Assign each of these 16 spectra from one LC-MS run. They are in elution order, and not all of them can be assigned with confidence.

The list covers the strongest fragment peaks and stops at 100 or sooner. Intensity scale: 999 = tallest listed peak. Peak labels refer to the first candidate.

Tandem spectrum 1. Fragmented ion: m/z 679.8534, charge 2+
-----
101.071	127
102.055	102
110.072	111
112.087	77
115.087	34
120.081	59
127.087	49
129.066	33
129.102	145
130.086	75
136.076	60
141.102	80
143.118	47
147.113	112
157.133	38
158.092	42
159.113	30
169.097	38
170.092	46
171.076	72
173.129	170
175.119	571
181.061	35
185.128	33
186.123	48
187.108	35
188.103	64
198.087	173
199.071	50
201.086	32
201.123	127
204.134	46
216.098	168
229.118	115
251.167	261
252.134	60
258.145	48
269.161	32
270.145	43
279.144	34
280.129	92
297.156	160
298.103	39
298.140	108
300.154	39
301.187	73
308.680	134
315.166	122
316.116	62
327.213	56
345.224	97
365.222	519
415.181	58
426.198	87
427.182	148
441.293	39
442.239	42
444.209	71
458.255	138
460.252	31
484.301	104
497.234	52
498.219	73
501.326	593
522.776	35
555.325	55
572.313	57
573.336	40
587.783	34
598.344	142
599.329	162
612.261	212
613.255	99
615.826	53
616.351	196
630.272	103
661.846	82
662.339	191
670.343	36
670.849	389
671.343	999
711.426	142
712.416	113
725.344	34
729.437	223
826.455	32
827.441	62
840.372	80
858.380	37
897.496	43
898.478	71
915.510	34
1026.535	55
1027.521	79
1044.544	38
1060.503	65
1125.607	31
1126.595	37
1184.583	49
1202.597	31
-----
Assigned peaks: no ion series assigned
Possible peptides: unknown

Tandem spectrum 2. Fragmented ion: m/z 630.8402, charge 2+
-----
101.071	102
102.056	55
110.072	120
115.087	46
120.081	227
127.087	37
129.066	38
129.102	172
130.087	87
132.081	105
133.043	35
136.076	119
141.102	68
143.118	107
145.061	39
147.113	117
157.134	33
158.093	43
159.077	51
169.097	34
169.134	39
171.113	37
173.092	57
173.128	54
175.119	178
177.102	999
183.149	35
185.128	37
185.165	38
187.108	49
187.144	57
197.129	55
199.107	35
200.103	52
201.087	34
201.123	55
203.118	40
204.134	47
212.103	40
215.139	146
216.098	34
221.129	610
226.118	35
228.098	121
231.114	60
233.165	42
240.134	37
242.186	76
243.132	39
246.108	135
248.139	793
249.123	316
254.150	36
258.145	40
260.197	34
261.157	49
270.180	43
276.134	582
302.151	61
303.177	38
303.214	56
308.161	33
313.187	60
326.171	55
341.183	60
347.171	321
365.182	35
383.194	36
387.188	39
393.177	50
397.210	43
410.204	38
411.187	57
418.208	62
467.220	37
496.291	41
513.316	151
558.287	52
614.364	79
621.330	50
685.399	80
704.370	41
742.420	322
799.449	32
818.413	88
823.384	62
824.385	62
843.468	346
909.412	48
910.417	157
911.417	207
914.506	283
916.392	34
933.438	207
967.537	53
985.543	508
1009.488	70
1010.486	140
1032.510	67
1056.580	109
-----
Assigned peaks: no ion series assigned
Possible peptides: unidentified

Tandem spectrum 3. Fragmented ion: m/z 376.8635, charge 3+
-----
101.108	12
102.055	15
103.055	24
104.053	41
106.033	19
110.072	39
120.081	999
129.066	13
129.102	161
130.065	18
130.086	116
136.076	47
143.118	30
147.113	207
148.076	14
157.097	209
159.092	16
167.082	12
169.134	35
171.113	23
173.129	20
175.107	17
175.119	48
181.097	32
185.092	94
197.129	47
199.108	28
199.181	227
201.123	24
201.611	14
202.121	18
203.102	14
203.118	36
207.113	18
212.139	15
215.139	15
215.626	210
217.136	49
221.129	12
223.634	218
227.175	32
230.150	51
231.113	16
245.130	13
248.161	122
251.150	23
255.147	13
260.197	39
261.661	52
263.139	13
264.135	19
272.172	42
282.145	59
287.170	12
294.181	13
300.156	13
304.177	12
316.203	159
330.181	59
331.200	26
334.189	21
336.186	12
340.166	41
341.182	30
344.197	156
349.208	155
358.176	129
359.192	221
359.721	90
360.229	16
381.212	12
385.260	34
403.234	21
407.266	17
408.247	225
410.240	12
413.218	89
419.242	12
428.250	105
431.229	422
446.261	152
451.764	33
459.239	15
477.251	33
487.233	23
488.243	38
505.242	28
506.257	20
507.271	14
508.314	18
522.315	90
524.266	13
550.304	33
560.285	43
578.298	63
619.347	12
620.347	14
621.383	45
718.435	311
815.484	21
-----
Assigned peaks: no ion series assigned
Possible peptides: not identified
A peptide near this m/z would explain some peaks: LISPPVHLPR (3+), giving y1 175.12, b2 227.18, y2 272.17, b5 508.31, y4 522.32, y5 621.38, y6 718.44, y7 815.48

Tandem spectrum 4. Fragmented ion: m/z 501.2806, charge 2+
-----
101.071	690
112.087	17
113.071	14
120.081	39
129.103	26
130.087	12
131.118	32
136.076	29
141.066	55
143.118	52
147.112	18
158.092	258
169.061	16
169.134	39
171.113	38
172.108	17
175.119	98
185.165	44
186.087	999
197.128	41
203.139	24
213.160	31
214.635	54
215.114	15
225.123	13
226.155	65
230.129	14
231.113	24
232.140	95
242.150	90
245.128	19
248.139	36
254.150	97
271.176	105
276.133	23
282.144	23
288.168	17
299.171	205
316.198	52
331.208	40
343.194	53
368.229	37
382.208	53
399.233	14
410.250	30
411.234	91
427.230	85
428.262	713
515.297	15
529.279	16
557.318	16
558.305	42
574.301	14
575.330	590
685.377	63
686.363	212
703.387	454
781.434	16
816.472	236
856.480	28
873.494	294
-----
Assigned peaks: no ion series assigned
Possible peptides: not identified

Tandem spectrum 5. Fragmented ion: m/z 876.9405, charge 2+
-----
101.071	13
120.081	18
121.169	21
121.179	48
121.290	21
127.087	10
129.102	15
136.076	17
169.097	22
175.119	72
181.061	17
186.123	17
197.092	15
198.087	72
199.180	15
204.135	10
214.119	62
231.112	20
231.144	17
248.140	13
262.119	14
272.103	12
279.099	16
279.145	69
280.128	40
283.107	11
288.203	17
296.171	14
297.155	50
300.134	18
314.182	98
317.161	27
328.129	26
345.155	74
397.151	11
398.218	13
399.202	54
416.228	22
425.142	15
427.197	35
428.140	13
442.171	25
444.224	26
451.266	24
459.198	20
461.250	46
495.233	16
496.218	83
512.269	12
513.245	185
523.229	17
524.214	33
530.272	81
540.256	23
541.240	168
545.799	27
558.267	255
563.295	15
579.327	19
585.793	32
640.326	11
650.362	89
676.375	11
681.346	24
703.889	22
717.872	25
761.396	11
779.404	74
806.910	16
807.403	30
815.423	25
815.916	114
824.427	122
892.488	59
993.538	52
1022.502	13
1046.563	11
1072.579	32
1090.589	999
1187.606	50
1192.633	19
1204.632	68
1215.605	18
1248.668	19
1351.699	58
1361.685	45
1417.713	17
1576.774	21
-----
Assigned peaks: no ion series assigned
Possible peptides: unassigned

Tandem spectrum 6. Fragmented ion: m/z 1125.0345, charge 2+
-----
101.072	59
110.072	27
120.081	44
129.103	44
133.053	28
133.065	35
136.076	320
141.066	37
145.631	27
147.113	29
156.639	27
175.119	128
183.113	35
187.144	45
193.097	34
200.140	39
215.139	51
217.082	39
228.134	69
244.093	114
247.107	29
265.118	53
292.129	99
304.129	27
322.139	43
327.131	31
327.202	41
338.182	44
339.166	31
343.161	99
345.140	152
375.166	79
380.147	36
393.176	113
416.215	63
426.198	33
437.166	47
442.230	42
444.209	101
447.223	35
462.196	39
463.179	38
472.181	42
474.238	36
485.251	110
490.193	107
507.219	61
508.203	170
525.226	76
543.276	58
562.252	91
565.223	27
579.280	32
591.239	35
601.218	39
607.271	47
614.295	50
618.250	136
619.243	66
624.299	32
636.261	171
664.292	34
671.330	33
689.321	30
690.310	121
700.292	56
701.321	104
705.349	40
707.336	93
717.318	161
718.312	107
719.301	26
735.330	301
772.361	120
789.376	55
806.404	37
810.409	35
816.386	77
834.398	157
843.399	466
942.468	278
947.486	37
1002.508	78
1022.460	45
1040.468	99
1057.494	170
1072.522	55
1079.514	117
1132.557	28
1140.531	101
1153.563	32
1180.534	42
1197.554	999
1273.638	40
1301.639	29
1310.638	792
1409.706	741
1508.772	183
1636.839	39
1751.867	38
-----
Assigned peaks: no ion series assigned
Possible peptides: unassigned

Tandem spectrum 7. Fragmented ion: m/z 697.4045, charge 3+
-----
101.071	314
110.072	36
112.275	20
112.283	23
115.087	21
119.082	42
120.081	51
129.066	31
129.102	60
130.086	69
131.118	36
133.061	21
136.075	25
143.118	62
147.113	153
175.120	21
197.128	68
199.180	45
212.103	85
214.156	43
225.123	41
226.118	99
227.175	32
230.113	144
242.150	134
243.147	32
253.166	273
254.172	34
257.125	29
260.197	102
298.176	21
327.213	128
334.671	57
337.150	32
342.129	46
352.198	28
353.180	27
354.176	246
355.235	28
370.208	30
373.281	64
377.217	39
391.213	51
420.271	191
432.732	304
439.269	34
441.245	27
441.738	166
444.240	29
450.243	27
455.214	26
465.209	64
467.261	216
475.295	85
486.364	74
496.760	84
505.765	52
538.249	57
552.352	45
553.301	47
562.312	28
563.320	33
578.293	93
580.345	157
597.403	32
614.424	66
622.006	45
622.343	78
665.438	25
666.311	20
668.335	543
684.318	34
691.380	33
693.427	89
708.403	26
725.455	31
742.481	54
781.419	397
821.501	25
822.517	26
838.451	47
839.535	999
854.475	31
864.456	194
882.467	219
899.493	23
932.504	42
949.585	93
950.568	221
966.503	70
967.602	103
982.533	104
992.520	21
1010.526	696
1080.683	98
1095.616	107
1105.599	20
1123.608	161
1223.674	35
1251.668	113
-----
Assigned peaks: no ion series assigned
Possible peptides: unknown

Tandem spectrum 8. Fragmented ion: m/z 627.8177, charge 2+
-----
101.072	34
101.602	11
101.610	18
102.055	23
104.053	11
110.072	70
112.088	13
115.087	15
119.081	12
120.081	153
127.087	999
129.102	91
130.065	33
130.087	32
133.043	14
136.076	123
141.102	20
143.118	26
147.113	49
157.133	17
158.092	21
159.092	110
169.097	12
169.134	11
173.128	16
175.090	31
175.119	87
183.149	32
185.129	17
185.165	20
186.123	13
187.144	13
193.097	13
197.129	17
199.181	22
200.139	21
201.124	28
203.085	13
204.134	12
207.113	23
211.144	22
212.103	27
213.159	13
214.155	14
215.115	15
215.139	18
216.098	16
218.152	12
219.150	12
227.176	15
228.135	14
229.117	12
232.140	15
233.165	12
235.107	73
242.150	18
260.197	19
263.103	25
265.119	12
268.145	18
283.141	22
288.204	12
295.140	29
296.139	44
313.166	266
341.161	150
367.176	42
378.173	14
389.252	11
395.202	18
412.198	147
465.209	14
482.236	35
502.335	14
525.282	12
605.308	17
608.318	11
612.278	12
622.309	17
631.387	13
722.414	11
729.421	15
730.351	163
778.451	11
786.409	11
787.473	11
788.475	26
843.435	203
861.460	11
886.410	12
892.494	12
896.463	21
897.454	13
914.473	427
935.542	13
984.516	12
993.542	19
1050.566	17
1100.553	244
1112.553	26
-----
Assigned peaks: no ion series assigned
Possible peptides: unidentified

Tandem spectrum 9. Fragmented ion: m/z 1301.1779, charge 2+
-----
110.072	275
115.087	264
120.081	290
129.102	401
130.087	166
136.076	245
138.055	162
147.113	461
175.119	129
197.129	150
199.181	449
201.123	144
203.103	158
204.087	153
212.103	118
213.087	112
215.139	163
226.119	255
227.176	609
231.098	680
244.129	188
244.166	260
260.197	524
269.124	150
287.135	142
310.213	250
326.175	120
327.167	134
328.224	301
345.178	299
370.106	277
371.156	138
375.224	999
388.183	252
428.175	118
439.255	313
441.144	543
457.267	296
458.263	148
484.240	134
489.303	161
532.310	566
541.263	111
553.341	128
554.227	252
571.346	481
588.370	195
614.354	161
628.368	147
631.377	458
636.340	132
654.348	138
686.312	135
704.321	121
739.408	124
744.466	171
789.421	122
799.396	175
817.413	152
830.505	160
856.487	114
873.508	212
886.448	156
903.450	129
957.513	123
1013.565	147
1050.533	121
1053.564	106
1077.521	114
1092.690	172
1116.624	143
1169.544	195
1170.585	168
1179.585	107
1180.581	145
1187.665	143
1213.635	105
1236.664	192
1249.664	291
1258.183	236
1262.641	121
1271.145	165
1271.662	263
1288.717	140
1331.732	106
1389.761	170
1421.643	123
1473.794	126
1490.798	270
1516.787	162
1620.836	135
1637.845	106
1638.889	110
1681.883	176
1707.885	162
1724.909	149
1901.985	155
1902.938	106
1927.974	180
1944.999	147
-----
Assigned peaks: no ion series assigned
Possible peptides: none found

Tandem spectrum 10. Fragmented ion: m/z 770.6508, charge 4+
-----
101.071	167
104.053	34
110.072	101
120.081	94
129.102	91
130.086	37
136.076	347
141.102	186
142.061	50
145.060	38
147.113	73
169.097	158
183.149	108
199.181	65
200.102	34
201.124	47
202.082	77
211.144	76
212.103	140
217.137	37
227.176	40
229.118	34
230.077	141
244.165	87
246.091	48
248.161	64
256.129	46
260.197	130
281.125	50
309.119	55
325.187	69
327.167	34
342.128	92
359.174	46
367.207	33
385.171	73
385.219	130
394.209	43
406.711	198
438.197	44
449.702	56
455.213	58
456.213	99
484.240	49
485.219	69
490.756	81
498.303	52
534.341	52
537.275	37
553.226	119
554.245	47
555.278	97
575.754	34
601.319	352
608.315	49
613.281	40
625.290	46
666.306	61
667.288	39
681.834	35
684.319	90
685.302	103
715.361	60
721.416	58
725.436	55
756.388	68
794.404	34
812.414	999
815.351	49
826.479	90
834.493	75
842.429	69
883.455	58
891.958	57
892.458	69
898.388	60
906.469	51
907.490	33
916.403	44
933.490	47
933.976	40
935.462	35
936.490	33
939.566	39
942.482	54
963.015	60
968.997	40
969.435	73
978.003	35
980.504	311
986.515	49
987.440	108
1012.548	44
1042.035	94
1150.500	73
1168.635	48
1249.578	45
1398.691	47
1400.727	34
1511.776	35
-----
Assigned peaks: no ion series assigned
Possible peptides: none found

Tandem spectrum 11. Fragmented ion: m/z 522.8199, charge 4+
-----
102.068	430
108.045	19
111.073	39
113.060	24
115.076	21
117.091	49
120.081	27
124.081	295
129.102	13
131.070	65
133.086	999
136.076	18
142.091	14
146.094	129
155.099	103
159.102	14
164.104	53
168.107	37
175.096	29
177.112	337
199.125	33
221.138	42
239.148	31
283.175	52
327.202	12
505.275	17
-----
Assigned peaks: no ion series assigned
Possible peptides: none found

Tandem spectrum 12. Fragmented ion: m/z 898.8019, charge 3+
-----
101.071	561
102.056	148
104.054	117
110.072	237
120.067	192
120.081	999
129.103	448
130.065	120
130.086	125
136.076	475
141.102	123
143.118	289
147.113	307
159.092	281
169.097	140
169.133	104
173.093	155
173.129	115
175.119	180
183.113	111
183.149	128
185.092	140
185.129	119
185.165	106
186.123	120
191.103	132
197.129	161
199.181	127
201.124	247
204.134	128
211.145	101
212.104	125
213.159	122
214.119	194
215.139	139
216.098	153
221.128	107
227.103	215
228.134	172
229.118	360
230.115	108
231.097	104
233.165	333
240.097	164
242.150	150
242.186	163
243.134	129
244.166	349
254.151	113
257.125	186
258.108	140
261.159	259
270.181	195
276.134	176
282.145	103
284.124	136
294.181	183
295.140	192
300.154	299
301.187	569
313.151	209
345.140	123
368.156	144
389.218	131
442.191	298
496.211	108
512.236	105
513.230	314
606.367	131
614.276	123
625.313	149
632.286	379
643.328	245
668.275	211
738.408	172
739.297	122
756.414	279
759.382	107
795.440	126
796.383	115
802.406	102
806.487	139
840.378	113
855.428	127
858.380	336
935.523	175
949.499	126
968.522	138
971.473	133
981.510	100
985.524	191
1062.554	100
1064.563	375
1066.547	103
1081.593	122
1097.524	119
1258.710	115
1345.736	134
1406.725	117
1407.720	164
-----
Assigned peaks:
101.07 imm Q
102.06 y1-H2O
120.07 y1
173.09 y2-H2O
191.10 y2
201.12 a2
229.12 b2
282.15 b3-H2O
300.15 b3
614.28 y6-H2O
625.31 b6-H2O
632.29 y6
643.33 b6
738.41 b7-H2O
756.41 b7
840.38 y8-H2O
858.38 y8
971.47 y9
Possible peptides:
- LDALTELLGTALQQQQLPEPSQEAT (good)

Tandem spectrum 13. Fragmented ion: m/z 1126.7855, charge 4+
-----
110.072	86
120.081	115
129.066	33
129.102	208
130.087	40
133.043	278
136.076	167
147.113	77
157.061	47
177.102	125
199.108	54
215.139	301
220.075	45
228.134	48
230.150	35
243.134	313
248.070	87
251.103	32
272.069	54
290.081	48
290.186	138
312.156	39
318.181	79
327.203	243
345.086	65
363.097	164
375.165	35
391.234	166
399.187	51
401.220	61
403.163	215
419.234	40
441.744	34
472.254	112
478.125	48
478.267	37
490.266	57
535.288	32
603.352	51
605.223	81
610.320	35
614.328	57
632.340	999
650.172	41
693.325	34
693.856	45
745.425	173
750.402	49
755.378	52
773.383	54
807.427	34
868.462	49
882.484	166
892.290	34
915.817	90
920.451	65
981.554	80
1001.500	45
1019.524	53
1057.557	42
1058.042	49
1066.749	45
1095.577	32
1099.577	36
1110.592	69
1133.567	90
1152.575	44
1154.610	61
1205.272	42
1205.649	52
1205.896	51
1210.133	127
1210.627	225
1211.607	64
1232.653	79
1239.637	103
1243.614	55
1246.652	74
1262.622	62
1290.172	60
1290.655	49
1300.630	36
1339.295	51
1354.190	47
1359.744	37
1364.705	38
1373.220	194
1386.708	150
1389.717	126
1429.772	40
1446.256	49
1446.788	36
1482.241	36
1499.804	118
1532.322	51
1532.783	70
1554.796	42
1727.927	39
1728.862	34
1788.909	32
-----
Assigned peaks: no ion series assigned
Possible peptides: no confident match

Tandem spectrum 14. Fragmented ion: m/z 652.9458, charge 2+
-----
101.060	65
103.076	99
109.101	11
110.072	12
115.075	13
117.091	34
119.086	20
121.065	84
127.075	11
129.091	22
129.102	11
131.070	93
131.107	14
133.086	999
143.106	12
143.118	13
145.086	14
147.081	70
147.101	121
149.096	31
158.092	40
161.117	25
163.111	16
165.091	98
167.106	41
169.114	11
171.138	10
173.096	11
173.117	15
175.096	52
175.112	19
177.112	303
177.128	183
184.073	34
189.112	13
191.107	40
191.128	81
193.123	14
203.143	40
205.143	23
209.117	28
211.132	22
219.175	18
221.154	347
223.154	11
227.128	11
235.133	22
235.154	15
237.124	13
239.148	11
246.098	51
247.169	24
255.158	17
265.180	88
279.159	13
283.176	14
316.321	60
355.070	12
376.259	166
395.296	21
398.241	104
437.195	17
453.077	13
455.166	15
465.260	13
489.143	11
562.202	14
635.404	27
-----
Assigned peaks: no ion series assigned
Possible peptides: none found

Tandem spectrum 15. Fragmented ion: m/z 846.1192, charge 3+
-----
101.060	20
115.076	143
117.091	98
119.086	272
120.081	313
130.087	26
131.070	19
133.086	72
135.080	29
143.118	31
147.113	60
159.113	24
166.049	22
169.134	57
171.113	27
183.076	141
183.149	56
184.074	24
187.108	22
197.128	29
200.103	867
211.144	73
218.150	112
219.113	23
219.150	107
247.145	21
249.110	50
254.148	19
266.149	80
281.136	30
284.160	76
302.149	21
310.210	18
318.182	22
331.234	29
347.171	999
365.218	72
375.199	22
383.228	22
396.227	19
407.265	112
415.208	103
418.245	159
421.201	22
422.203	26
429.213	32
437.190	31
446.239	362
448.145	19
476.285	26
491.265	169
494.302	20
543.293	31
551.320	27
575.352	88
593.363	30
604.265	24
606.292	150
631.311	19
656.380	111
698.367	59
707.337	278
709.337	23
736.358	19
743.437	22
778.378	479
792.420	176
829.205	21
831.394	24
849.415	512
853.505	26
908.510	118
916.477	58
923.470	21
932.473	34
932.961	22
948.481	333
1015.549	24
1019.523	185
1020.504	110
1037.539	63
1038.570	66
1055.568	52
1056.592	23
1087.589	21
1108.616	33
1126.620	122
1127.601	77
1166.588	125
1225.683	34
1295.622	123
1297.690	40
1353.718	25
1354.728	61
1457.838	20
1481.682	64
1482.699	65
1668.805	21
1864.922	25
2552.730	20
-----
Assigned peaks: no ion series assigned
Possible peptides: unknown

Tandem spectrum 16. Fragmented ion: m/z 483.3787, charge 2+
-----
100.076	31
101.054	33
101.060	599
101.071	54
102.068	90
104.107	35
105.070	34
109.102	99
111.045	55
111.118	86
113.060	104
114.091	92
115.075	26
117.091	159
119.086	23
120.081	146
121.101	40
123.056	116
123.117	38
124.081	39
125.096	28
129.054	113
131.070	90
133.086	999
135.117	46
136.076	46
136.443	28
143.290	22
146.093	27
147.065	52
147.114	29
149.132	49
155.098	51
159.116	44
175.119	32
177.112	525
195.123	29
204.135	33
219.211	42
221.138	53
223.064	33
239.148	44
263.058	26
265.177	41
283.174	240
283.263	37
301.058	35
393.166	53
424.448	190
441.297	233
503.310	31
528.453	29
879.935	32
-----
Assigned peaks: no ion series assigned
Possible peptides: no confident match

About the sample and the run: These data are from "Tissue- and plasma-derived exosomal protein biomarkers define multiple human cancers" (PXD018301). Species in the dataset: Homo sapiens and Mus musculus. The sample: strain: 4T1 (breast cancer cell line); material: exosomes from cell culture supernatant; extract: sequential ultracentrifugation, tryptic digest. Proteolysis: trypsin. The spectra were recorded with HCD fragmentation.